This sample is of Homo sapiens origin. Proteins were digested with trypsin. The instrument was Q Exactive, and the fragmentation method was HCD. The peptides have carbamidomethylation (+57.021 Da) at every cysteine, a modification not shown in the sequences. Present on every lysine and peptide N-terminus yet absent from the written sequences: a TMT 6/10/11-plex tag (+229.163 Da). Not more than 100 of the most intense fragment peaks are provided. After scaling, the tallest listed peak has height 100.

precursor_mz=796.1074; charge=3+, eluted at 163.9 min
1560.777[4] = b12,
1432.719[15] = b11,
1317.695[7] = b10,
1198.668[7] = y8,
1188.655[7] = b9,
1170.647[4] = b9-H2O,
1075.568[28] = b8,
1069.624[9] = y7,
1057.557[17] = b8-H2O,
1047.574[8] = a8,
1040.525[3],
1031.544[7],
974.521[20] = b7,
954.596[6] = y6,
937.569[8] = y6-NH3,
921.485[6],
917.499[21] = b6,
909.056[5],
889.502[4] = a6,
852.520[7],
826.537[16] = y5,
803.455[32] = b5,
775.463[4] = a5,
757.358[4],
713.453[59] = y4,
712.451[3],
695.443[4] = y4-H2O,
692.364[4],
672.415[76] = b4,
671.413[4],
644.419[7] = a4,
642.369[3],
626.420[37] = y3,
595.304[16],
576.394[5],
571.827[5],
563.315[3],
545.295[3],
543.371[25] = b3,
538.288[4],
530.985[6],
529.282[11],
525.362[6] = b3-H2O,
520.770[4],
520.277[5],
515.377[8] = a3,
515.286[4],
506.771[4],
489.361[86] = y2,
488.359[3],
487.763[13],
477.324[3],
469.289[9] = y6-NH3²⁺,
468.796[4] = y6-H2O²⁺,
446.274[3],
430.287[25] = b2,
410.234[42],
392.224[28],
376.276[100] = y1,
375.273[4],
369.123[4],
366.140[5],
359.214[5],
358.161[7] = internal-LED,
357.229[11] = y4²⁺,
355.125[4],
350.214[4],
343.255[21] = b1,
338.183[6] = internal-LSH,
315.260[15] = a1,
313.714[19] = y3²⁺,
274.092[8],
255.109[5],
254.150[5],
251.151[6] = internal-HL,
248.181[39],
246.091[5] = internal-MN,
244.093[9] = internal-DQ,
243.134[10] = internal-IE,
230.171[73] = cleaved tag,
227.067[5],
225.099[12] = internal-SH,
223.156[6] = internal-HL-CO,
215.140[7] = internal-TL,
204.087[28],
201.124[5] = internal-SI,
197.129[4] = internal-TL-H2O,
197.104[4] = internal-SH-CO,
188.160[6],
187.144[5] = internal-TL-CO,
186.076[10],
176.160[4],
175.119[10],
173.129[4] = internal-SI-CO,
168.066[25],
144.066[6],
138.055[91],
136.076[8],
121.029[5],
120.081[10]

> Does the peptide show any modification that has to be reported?
No modifications to list.

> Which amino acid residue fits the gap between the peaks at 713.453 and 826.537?
Spacing 113.084 -> leucine or isoleucine (L/I), residue mass 113.084.

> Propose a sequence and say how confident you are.
- ISIEMNGTLEDQLSHLK	0.99